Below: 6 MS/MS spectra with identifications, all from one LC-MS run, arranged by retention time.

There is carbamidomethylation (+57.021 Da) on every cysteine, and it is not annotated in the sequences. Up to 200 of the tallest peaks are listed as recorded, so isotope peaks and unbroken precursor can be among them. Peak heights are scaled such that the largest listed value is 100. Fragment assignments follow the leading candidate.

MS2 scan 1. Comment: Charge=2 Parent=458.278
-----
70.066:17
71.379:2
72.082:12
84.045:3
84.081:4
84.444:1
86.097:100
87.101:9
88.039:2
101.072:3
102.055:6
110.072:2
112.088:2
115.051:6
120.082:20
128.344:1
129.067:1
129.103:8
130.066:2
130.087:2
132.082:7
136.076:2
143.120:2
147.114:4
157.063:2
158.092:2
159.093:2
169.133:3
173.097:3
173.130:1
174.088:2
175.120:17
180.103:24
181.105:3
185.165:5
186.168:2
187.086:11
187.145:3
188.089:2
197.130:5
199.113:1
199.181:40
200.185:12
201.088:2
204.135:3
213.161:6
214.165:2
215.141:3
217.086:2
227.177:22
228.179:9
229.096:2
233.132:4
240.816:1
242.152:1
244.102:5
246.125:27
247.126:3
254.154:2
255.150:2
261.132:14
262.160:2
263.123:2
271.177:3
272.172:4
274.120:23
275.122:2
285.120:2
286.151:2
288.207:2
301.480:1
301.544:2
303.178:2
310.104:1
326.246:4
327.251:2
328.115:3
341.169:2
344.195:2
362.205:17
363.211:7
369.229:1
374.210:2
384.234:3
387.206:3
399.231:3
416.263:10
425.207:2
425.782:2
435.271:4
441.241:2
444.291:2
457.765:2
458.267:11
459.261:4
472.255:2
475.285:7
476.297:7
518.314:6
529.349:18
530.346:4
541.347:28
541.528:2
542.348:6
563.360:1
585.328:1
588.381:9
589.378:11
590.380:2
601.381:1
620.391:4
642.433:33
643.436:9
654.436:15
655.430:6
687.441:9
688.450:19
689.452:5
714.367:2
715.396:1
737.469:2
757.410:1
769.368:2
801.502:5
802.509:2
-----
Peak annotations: 175.12: y1 +R, 303.18: y2 +Q, 416.26: y3 +I, 529.35: y4 +I, 642.43: y5 +L, 274.12: b2 +SW, 387.21: b3 +L, 158.09: y1-NH3, 286.15: y2-NH3, 399.23: y3-NH3, 246.13: a2, 84.05: imm. Q-NH3, 86.10: imm. L/I, 101.07: imm. Q, 112.09: imm. R-NH3, 159.09: imm. W, 87.10: imm. L/I+i, 247.13: a2+i, 275.12: b2+i, 643.44: y5+i
Possible peptides:
1. SWLIIQR: 0.98
Theoretical neutral mass: 914.5338 Da; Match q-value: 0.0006; Order not fixed by the main ion series: S1-W2

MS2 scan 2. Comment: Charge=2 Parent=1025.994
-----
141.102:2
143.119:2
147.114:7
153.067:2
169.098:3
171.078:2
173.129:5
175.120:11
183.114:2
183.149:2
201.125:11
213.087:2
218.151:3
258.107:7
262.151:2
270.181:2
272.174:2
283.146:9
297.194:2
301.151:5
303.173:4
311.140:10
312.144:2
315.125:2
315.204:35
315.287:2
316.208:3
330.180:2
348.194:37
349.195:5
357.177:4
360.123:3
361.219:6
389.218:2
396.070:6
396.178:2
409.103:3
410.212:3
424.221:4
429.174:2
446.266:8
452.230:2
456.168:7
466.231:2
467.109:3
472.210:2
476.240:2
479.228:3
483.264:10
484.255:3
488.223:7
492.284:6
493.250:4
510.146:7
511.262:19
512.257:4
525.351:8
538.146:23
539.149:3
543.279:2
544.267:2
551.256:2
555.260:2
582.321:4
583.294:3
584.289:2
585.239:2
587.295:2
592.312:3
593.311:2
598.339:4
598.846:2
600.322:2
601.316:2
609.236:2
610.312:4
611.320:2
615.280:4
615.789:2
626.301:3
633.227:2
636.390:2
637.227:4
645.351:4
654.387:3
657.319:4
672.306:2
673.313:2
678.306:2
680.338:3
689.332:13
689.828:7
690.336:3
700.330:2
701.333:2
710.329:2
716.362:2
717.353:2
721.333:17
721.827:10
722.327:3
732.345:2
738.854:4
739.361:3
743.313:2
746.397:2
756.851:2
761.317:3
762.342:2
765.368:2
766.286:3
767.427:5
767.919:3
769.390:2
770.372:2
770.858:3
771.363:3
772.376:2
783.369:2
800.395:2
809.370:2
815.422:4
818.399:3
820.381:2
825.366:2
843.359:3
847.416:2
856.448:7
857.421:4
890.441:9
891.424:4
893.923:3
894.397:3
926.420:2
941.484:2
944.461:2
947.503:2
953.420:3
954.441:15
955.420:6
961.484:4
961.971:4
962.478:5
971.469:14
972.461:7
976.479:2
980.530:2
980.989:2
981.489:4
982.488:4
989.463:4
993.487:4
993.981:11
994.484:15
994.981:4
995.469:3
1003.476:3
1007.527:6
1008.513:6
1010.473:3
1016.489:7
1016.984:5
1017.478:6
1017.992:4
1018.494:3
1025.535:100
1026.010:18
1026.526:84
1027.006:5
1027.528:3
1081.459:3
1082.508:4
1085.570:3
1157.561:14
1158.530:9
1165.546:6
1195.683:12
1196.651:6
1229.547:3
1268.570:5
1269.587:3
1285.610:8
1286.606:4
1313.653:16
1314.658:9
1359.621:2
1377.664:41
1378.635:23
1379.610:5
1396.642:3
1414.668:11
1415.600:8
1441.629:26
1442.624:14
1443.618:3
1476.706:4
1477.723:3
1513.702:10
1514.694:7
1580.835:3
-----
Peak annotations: 175.12: y1 +R, 262.15: y2 +S, 361.22: y3 +V, 476.24: y4 +D, 954.44: y8, 1082.51: y9 +K, 1229.55: y10 +M(ox), 615.28: y10^2, 1441.63: y12 +PD, 721.33: y12^2, 770.86: y13^2 +V, 201.13: b2 +SI, 348.19: b3 +F, 511.26: b4 +Y, 610.31: b5 +V, 890.44: y8-CH4SO, 1476.71: y13-CH4SO, 762.34: y13-NH3^2, 183.11: b2-H2O, 330.18: b3-H2O, 493.25: b4-H2O, 592.31: b5-H2O, 173.13: a2, 993.98: parent-CH4SO^2, 360.12: int. PDM(ox), 424.22: int. IFY, 349.20: b3+i, 611.32: b5+i, 771.36: y13^2+i, 994.48: parent-CH4SO^2+i, 994.98: parent-CH4SO^2+2i, 1442.62: y12+i, 1443.62: y12+2i
Possible peptides:
1. SIFYVPDM(ox)KPSM(ox)FDVSR: 0.99
Theoretical neutral mass: 2049.9540 Da; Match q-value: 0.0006; Order not fixed by the main ion series: S1-I2, P6-D7, P10-F13

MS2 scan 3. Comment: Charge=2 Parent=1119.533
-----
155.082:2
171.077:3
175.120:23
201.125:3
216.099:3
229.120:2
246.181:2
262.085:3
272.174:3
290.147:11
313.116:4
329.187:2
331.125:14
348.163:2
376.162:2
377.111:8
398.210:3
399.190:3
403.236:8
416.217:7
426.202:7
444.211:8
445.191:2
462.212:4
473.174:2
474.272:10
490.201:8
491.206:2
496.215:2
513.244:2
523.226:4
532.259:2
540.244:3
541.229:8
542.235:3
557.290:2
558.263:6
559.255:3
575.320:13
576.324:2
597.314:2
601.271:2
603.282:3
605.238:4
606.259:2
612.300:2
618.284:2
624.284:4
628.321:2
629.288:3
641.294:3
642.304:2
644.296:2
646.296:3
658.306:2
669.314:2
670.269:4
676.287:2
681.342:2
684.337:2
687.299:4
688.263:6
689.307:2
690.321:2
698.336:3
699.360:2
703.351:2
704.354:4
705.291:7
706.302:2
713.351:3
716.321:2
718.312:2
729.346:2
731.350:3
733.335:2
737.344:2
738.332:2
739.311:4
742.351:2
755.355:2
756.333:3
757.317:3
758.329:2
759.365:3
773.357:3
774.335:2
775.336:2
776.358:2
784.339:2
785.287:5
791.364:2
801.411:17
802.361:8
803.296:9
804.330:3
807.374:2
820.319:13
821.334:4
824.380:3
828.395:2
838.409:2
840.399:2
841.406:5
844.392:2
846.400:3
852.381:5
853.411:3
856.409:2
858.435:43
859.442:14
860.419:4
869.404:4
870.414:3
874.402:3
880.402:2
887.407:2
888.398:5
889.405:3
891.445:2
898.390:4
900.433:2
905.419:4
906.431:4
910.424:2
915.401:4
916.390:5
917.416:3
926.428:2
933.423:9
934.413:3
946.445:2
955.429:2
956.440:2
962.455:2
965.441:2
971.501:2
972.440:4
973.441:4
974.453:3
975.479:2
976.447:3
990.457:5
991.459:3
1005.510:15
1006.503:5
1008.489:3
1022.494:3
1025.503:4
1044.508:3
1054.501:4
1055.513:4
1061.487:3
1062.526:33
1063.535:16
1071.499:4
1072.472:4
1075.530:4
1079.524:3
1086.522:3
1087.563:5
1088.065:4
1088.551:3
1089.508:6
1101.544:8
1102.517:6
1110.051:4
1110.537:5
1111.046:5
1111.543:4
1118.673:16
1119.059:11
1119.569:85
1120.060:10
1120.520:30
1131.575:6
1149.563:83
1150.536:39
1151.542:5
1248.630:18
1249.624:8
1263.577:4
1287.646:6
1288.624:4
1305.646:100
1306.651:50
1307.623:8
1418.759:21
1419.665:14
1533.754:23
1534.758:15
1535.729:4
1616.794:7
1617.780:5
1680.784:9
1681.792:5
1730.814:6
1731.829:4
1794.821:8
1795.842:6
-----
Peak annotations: 175.12: y1 +R, 290.15: y2 +D, 403.24: y3 +I, 474.27: y4 +A, 575.32: y5 +T, 704.35: y6 +E, 801.41: y7 +P, 858.44: y8 +G, 1005.51: y9 +F, 1062.53: y10 +G, 1149.56: y11 +S, 1248.63: y12 +V, 1305.65: y13 +G, 1418.76: y14 +I, 1533.75: y15 +D, 1680.78: y16 +M(ox), 1794.82: y17 +N, 216.10: b3 +SGA, 331.13: b4 +D, 444.21: b5 +L, 558.26: b6 +N, 705.29: b7 +M(ox), 820.32: b8 +D, 1089.51: b11 +IGV, 841.41: y8-NH3, 1044.51: y10-H2O, 1287.65: y13-H2O, 1288.62: y13-NH3, 1616.79: y16-CH4SO, 313.12: b4-H2O, 426.20: b5-H2O, 540.24: b6-H2O, 541.23: b6-NH3, 641.29: b7-CH4SO, 688.26: b7-NH3, 803.30: b8-NH3, 869.40: b9-CH4SO, 915.40: b9-H2O, 916.39: b9-NH3, 926.43: b10-CH4SO, 1071.50: b11-H2O, 1072.47: b11-NH3, 416.22: a5, 1110.54: parent-H2O^2, 155.08: int. GP, 201.13: int. DL-CO, 229.12: int. DL, 262.09: int. NM(ox), 399.19: int. PETA, 490.20: int. DLNM(ox), 491.21: int. DLNM(ox)+i, 542.24: b6-NH3+i, 576.32: y5+i, 859.44: y8+i, 870.41: b9-CH4SO+i, 1063.54: y10+i, 1111.05: parent-H2O^2+i, 1111.54: parent-H2O^2+2i, 1249.62: y12+i, 1306.65: y13+i, 1534.76: y15+i, 1681.79: y16+i
Possible peptides:
1. SGADLNM(ox)DIGVSGFGPETAIDR: 0.99
Theoretical neutral mass: 2237.0270 Da; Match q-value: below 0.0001; Order not fixed by the main ion series: S1-A3

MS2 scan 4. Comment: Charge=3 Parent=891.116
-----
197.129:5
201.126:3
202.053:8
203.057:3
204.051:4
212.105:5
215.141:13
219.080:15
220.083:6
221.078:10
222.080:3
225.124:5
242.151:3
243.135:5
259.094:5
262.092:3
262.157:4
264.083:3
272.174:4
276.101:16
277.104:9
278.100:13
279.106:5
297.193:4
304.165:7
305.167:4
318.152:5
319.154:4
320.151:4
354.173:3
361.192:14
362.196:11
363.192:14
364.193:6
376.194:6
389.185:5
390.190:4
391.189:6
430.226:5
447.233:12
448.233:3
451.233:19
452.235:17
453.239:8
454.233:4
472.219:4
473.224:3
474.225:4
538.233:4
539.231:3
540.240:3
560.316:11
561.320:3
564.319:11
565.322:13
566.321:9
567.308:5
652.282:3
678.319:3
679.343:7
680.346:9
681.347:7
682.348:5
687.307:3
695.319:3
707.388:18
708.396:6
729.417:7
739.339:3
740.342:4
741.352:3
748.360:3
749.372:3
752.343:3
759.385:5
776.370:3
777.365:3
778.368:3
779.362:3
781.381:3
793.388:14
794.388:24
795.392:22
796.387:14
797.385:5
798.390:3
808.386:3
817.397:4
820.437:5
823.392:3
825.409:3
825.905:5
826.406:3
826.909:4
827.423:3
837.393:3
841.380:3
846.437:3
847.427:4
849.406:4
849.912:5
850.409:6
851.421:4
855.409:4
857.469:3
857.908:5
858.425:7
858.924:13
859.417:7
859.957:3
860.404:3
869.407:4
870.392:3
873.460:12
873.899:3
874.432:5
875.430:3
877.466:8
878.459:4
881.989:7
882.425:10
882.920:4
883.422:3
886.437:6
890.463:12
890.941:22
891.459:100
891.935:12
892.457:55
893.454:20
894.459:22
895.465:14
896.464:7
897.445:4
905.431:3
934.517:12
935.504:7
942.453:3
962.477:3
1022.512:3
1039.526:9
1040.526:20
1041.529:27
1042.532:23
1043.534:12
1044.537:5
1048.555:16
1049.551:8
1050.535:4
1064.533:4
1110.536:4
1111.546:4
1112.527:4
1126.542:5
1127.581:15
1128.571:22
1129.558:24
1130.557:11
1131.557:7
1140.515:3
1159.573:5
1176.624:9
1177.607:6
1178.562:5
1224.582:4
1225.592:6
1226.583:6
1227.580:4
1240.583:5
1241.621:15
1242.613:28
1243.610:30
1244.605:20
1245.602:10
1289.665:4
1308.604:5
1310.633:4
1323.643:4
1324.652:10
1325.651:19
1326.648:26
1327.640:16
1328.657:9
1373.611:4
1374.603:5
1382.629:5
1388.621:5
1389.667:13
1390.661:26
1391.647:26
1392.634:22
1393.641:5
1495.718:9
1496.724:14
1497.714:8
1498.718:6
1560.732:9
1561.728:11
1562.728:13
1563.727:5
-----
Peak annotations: 376.19: y3 +SNR, 447.23: y4 +A, 560.32: y5 +I, 707.39: y6 +F, 934.52: y9 +GGL, 1048.56: y10 +N, 1176.62: y11 +Q, 243.14: b2 +EL, 1382.63: b12, 1495.72: b13 +I, 748.36: b13^2, 869.41: b15^2 +QN, 1159.57: y11-NH3, 225.12: b2-H2O, 354.17: b3-H2O, 860.40: b15-H2O^2, 1240.58: b23-NH3^2, 215.14: a2, 448.23: y4+i, 561.32: y5+i, 708.40: y6+i, 1049.55: y10+i, 1496.72: b13+i, 1497.71: b13+2i, 1498.72: b13+3i
Possible peptides:
1. ELEEETGLHTGWIQNGGLFIASNR: 0.90
Theoretical neutral mass: 2670.3038 Da; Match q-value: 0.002; Order not fixed by the main ion series: E1-L2, E3-W12, G16-L18, S22-R24

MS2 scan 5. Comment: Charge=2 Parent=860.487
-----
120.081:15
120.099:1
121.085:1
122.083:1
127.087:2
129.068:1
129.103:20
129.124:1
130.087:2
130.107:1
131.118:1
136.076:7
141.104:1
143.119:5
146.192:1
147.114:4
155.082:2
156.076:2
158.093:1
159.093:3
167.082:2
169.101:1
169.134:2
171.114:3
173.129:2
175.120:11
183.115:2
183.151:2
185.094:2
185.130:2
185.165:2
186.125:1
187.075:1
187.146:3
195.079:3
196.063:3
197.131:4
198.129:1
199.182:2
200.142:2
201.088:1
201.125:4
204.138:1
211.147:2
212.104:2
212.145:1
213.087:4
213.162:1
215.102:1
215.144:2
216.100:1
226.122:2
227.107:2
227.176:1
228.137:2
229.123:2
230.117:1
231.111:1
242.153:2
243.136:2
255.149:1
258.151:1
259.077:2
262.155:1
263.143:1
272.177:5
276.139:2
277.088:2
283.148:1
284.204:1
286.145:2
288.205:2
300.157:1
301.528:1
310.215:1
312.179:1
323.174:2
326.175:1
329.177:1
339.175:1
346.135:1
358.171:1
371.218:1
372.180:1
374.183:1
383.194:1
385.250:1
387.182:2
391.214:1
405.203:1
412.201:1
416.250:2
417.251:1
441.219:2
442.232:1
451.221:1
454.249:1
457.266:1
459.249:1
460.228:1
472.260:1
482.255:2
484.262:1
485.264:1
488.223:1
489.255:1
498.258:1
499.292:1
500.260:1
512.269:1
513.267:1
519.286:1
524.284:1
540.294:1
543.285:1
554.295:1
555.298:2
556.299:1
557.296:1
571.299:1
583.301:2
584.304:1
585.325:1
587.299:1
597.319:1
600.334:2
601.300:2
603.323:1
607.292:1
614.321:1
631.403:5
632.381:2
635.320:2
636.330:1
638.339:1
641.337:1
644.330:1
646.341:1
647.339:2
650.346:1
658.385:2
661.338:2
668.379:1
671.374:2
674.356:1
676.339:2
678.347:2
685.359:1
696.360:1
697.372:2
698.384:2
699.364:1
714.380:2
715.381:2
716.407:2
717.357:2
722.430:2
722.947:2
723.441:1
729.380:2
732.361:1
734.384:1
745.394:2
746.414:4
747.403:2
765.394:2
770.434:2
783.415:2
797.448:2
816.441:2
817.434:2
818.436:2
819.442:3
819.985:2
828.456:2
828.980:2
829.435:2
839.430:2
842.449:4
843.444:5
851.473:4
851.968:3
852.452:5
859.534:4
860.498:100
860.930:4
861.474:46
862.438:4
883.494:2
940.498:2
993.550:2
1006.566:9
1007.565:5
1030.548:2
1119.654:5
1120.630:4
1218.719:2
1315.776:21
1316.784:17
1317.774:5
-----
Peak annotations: 175.12: y1 +R, 272.18: y2 +P, 385.25: y3 +L, 631.40: y5 +VF, 746.41: y6 +D, 1006.57: y8 +FL, 1119.65: y9 +I, 1218.72: y10 +V, 1315.78: y11 +P, 658.39: y11^2, 722.43: y12^2 +K, 277.09: b2 +EM(ox), 601.30: b5 +KPV, 714.38: b6 +I, 158.09: y1-NH3, 255.15: y2-NH3, 729.38: y6-NH3, 213.09: b2-CH4SO, 259.08: b2-H2O, 583.30: b5-H2O, 696.36: b6-H2O, 697.37: b6-NH3, 797.45: b7-CH4SO, 843.44: b7-H2O, 851.47: parent-H2O^2, 472.26: int. M(ox)KPV, 120.08: imm. F, 121.09: imm. F+i, 584.30: b5-H2O+i, 715.38: b6+i, 851.97: parent-H2O^2+i, 1007.57: y8+i, 1316.78: y11+i
Possible peptides:
1. EM(ox)KPVIFLDVFLPR: 0.99
Theoretical neutral mass: 1718.9430 Da; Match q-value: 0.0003; Order not fixed by the main ion series: E1-M2, F7-L8, V10-F11

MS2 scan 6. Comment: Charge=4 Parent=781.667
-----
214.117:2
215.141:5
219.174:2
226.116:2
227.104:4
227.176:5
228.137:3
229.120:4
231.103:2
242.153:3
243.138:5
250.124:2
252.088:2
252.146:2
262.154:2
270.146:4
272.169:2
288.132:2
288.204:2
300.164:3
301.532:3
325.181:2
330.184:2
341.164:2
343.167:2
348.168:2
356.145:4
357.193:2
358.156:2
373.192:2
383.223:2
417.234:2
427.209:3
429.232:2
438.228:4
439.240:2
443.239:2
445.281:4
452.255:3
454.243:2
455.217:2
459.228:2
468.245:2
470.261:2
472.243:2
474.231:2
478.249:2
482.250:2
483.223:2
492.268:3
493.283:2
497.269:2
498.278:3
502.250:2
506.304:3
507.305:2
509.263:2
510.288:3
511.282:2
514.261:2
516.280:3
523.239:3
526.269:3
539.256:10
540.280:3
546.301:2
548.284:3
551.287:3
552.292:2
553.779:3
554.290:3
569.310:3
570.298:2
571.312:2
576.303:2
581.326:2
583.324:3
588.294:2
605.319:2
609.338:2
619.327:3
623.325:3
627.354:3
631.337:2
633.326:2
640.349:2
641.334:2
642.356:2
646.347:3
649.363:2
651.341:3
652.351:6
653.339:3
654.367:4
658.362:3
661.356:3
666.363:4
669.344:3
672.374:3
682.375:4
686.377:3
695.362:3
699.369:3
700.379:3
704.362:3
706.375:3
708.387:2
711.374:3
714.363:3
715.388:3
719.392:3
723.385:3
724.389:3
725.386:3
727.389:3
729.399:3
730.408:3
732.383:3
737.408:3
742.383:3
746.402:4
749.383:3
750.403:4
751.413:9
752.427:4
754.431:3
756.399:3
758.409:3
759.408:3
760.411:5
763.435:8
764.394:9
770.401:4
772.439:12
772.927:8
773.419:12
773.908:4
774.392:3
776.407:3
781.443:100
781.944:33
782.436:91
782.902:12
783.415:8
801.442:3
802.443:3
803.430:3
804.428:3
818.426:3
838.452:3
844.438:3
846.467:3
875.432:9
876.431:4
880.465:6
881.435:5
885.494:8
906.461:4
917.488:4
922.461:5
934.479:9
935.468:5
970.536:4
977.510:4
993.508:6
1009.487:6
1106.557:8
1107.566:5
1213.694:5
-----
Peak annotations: 539.26: y5, 652.35: y6 +L, 751.41: y7 +V, 880.47: y8 +E, 1009.49: y9 +E, 1106.56: y10 +P, 553.78: y10^2, 977.51: y18^2, 243.14: b2 +EL, 654.37: b12^2, 754.43: b14^2 +VT, 510.29: b5-H2O, 215.14: a2, 1107.57: y10+i
Possible peptides:
1. ELLTAVAEVFPHVTVAPGWPEEVLGSGYR: 0.90
Theoretical neutral mass: 3122.6077 Da; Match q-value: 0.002; Order not fixed by the main ion series: E1-L2, L3-P11, V13-T14, V15-W19, G25-R29

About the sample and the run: The specimen is from Homo sapiens. The sample: material: kidney biopsy, formalin-fixed paraffin-embedded; clinical group: focal segmental glomerulosclerosis (children). The digesting enzyme was trypsin. These are HCD spectra acquired on Q Exactive HF.